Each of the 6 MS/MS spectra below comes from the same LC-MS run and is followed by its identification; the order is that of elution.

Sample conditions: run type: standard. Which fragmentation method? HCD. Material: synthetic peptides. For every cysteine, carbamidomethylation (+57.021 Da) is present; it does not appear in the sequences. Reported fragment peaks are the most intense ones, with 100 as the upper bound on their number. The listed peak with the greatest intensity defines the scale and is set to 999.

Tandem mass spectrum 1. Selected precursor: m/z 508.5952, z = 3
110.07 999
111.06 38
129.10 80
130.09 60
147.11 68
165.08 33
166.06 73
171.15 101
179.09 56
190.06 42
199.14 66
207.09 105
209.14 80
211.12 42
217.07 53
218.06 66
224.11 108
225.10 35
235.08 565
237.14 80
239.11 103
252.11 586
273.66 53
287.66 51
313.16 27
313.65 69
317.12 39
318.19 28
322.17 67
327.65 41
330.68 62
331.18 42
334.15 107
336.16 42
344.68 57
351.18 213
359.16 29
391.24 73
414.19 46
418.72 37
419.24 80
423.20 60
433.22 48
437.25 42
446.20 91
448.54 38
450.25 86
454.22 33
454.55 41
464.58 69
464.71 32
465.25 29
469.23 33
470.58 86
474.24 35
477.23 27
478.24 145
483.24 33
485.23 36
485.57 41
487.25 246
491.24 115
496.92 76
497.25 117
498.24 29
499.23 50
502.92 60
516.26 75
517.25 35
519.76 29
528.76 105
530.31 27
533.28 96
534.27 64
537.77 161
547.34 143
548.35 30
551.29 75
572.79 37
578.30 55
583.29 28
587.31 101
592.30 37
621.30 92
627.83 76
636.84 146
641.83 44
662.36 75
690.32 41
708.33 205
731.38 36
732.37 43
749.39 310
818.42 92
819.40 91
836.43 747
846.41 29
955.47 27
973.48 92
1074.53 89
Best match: NHVVTHSSDRPFK - 99%
Theoretical neutral mass: 1522.7641 Da; Matched intensity: 75%
Marked peaks: 110.07 is H immonium, 836.43 is y7, 252.11 is b2, 235.08 is b2-NH3, 749.39 is y6, 487.25 is y8++, 351.18 is b3, 537.77 is y9++, 636.84 is y11++, 478.24 is y8-H2O++, 547.34 is y4, 224.11 is a2, 334.15 is b3-NH3, 528.76 is y9-H2O++, 207.09 is internal-HS-H2O, 239.11 is internal-TH, 587.31 is y10++, 171.15 is internal-VV-CO, 533.28 is b5-H2O, 818.42 is y7-H2O, 973.48 is y8, 446.20 is internal-SSDR, 819.40 is y7-NH3, 1074.53 is y9, 470.58 is y12+++, 450.25 is b4, 209.14 is internal-HV-CO, 237.14 is internal-HV, 129.10 is y1-H2O, 627.83 is y11-H2O++, 662.36 is y5, 516.26 is internal-DRPF, 551.29 is b5, 391.24 is y3, 147.11 is y1, 199.14 is internal-VV, 534.27 is b5-NH3, 502.92 is parent-NH3+++, 423.20 is b8-NH3++, 130.09 is y1-NH3, 344.68 is b6++, 578.30 is y10-H2O++, 433.22 is b4-NH3, 732.37 is y6-NH3, 211.12 is internal-TH-CO, 437.25 is internal-HVVT, 336.16 is b6-NH3++, 418.72 is y7++, 731.38 is y6-H2O, 225.10 is internal-HS, 530.31 is y4-NH3, 955.47 is y8-H2O

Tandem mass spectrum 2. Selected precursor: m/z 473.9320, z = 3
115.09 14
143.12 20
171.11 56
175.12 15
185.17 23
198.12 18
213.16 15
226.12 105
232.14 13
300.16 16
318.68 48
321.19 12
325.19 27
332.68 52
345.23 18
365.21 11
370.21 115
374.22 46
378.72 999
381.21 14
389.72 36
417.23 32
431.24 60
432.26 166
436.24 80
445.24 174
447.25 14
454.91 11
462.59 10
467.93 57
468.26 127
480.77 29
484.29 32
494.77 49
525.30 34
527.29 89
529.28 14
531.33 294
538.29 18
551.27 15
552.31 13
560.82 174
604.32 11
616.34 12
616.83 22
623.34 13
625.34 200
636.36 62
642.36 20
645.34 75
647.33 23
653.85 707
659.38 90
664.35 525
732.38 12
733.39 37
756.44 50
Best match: LGEARHPQVSLGR - 99%
Theoretical neutral mass: 1418.7742 Da; Matched intensity: 93%
Marked peaks: 378.72 is y7++, 653.85 is y12++, 664.35 is b6, 531.33 is y5, 625.34 is y11++, 445.24 is b8++, 560.82 is y10++, 432.26 is y4, 468.26 is parent-NH3+++, 370.21 is y7-NH3++, 226.12 is internal-PQ, 659.38 is y6, 527.29 is b5, 436.24 is y12+++, 645.34 is y12-NH3++, 636.36 is a6, 467.93 is parent-H2O+++, 171.11 is b2, 332.68 is b6++, 756.44 is y7, 494.77 is b9++, 374.22 is y10+++, 525.30 is y9++, 417.23 is y11+++, 325.19 is internal-PQV, 647.33 is b6-NH3, 616.83 is y11-NH3++, 642.36 is y6-NH3, 143.12 is a2, 198.12 is internal-PQ-CO, 345.23 is y3, 538.29 is b10++, 300.16 is b3, 175.12 is y1, 381.21 is b7++, 447.25 is y8++, 529.28 is b10-H2O++, 623.34 is b12++, 232.14 is y2, 552.31 is y10-NH3++, 321.19 is y6-H2O++, 616.34 is y11-H2O++, 365.21 is internal-ARH

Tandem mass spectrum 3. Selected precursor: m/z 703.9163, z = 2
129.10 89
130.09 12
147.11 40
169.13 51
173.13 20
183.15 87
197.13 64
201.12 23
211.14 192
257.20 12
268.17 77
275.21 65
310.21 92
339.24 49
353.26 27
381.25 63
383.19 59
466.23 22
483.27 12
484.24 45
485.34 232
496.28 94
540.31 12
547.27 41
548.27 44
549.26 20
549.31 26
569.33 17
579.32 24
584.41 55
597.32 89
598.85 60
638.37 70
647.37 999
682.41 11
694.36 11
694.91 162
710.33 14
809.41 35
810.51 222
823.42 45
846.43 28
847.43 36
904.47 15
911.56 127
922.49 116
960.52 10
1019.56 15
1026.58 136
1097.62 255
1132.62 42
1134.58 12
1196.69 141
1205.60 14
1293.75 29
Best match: IPVADTPEVPIKK - 99%
Theoretical neutral mass: 1405.8181 Da; Matched intensity: 92%
Marked peaks: 647.37 is y12++, 1097.62 is y10, 485.34 is y4, 810.51 is y7, 211.14 is b2, 694.91 is parent-H2O++, 1196.69 is y11, 1026.58 is y9, 911.56 is y8, 922.49 is b9, 496.28 is b5, 310.21 is b3, 597.32 is b6, 129.10 is y1-H2O, 183.15 is a2, 268.17 is internal-PVA, 638.37 is y12-H2O++, 275.21 is y2, 197.13 is internal-PV, 381.25 is b4, 598.85 is y11++, 383.19 is internal-PVAD, 584.41 is y5, 169.13 is internal-PV-CO, 339.24 is internal-PIK, 823.42 is b8, 484.24 is internal-PVADT, 1132.62 is b11, 147.11 is y1, 1293.75 is y12, 353.26 is a4, 549.31 is y10++, 579.32 is b6-H2O, 569.33 is a6, 904.47 is b9-H2O, 257.20 is y2-H2O, 130.09 is y1-NH3, 540.31 is y10-H2O++

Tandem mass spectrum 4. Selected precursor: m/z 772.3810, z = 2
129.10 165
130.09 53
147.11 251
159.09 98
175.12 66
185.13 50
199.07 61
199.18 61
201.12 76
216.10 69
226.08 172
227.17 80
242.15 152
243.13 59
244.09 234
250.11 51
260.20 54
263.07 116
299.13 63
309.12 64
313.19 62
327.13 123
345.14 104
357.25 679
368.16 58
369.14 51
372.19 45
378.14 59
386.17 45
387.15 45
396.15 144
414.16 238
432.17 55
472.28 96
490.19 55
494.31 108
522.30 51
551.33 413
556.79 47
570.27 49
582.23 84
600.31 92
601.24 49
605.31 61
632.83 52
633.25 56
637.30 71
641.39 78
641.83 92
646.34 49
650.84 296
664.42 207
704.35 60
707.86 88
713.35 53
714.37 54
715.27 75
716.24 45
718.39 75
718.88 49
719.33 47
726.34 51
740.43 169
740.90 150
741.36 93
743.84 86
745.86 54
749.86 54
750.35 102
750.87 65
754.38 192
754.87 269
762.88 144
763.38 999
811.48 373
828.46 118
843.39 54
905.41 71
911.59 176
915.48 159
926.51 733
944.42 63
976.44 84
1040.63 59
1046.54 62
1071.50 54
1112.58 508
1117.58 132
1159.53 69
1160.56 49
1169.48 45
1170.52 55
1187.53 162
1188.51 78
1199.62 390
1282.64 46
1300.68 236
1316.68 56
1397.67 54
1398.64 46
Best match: ENTSWDFLGHPLK - 99%
Theoretical neutral mass: 1542.7467 Da; Matched intensity: 58%
Marked peaks: 763.38 is parent-H2O++, 926.51 is y8, 357.25 is y3, 1112.58 is y9, 551.33 is y5, 1199.62 is y10, 811.48 is y7, 650.84 is y11++, 147.11 is y1, 414.16 is b4-H2O, 1300.68 is y11, 244.09 is b2, 664.42 is y6, 226.08 is b2-H2O, 129.10 is y1-H2O, 1187.53 is b10, 327.13 is b3-H2O, 494.31 is y4, 345.14 is b3, 159.09 is W immonium, 600.31 is y10++, 641.83 is y11-H2O++, 707.86 is y12++, 715.27 is b6-H2O, 216.10 is a2, 490.19 is internal-TSWD, 432.17 is b4, 260.20 is y2, 1397.67 is b12, 130.09 is y1-NH3, 601.24 is b5-NH3, 1282.64 is y11-H2O, 716.24 is b6-NH3, 1169.48 is b10-H2O

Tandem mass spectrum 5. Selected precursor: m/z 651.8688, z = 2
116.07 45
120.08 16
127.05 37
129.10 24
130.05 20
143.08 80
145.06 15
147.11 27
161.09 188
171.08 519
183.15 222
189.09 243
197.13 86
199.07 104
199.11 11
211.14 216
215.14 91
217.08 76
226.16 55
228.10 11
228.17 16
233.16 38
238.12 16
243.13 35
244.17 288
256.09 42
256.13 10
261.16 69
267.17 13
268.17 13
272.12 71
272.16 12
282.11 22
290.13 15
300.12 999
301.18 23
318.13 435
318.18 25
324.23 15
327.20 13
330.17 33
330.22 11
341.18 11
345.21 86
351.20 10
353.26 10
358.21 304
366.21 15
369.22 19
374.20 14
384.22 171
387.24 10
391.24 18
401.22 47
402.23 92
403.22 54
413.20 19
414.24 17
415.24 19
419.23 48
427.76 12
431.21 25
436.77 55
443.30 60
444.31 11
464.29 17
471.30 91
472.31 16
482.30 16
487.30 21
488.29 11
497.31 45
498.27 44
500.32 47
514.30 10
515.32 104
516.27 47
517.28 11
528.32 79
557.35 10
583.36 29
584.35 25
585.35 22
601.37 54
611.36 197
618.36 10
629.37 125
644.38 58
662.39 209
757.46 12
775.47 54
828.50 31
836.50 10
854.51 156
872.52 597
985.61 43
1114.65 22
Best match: TSEIPIFLGTPK - 99%
Theoretical neutral mass: 1301.7231 Da; Matched intensity: 81%
Marked peaks: 300.12 is b3-H2O, 872.52 is y8, 171.08 is b2-H2O, 318.13 is b3, 358.21 is internal-PIF, 244.17 is y2, 189.09 is b2, 183.15 is internal-IP-CO, 211.14 is internal-IP, 662.39 is y6, 161.09 is a2, 384.22 is y4-H2O, 854.51 is y8-H2O, 629.37 is internal-PIFLGT, 515.32 is y5, 199.07 is internal-SE-H2O, 402.23 is y4, 471.30 is internal-IPIF, 215.14 is internal-EI-CO, 345.21 is y3, 528.32 is internal-PIFLG, 217.08 is internal-SE, 261.16 is internal-IF, 644.38 is y6-H2O, 226.16 is y2-H2O, 436.77 is y8++, 403.22 is a4, 775.47 is y7, 419.23 is internal-FLGT, 497.31 is y5-H2O, 985.61 is y9, 233.16 is internal-IF-CO, 243.13 is internal-EI, 330.17 is internal-SEI, 147.11 is y1, 431.21 is b4, 129.10 is y1-H2O, 1114.65 is y10, 413.20 is b4-H2O, 120.08 is F immonium, 238.12 is internal-GTP-H2O, 324.23 is internal-IPI, 290.13 is a3, 327.20 is y3-H2O, 272.16 is internal-LGT, 427.76 is y8-H2O++, 757.46 is y7-H2O, 199.11 is internal-TP, 256.13 is internal-GTP

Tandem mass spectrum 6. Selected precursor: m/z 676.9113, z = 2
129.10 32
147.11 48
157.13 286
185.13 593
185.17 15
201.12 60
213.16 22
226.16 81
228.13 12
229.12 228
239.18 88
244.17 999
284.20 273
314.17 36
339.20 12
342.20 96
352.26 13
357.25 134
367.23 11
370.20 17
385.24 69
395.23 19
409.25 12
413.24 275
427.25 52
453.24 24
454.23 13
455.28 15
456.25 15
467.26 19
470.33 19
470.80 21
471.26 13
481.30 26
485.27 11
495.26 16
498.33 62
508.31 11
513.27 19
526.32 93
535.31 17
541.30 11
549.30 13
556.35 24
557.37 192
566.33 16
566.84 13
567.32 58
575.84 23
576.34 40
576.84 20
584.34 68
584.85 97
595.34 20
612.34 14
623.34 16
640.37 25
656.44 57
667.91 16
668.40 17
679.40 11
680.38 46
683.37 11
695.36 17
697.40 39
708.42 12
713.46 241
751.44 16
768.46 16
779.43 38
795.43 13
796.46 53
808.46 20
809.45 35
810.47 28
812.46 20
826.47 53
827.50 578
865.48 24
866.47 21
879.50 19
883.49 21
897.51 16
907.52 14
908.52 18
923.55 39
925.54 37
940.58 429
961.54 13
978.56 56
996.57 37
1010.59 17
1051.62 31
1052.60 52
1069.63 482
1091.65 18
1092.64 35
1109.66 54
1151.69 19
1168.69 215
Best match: ALVELNGVSLIPK - 99%
Theoretical neutral mass: 1351.8075 Da; Matched intensity: 85%
Marked peaks: 244.17 is y2, 185.13 is b2, 827.50 is y8, 1069.63 is y10, 940.58 is y9, 157.13 is a2, 413.24 is b4, 284.20 is b3, 713.46 is y7, 229.12 is internal-VE, 1168.69 is y11, 557.37 is y5, 357.25 is y3, 584.85 is y11++, 342.20 is internal-LVE, 526.32 is b5, 226.16 is y2-H2O, 385.24 is a4, 498.33 is a5, 201.12 is internal-SL, 656.44 is y6, 978.56 is b10-H2O, 1109.66 is b11, 796.46 is b8, 1052.60 is y10-NH3, 147.11 is y1, 923.55 is y9-NH3, 779.43 is b8-NH3, 996.57 is b10, 1092.64 is b11-NH3, 129.10 is y1-H2O, 1051.62 is y10-H2O, 810.47 is y8-NH3, 640.37 is b6, 865.48 is b9-H2O, 575.84 is y11-H2O++, 213.16 is internal-LV, 883.49 is b9, 470.80 is y9++, 866.47 is b9-NH3, 470.33 is y4, 395.23 is b4-H2O, 1091.65 is b11-H2O, 668.40 is parent-NH3++, 535.31 is y10++, 667.91 is parent-H2O++, 768.46 is a8, 623.34 is b6-NH3, 455.28 is internal-LVEL, 185.17 is internal-LV-CO, 456.25 is internal-VELN, 228.13 is internal-LN, 508.31 is b5-H2O